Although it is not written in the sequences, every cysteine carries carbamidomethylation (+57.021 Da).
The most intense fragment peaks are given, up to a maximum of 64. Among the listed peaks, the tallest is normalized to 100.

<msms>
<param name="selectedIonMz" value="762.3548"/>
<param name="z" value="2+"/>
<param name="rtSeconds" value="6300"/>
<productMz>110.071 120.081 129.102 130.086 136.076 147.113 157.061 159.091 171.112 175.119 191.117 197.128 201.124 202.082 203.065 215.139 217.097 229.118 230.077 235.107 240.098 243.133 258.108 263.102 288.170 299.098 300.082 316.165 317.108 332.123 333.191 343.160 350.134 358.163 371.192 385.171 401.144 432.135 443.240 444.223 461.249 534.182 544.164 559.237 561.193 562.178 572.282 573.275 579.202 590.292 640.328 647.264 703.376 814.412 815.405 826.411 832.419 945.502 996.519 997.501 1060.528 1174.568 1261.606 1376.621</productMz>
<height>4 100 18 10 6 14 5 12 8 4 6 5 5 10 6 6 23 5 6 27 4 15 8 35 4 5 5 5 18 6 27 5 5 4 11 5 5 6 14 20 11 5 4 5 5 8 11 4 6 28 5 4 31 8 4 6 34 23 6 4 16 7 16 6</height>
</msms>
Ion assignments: 147.113 y1, 333.191 y2, 461.249 y3, 590.292 y4, 703.376 y5, 832.419 y6, 945.502 y7, 1060.528 y8, 1174.568 y9, 1261.606 y10, 1376.621 y11, 263.102 b2, 350.134 b3, 579.202 b5, 129.102 y1-H2O, 130.086 y1-NH3, 316.165 y2-NH3, 443.240 y3-H2O, 444.223 y3-NH3, 572.282 y4-H2O, 814.412 y6-H2O, 332.123 b3-H2O, 561.193 b5-H2O, 562.178 b5-NH3, 235.107 a2, 201.124 DL-CO internal, 202.082 SN internal, 203.065 DS internal, 215.139 LE-CO internal, 229.118 DL internal, 230.077 ND internal, 240.098 EQ-H2O internal, 243.133 LE internal, 258.108 EQ internal, 299.098 DSN-H2O internal, 317.108 DSN internal, 343.160 NDL internal, 358.163 DLE internal, 371.192 IEQ internal, 432.135 DSND internal, 120.081 imm. F, 159.091 imm. W
Best match: FDSNDLEIEQWK - 99%
PTMs: none
Chemical formula: C68H98N16O24
Error: +0.7 ppm
Intensity explained: 83%
Protein's organism: Mytilus edulis
Measured neutral mass: 1522.695 Da

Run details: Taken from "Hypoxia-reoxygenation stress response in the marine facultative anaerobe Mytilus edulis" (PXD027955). This one is from Mytilus edulis. Protease used: trypsin. Source instrument: Q Exactive.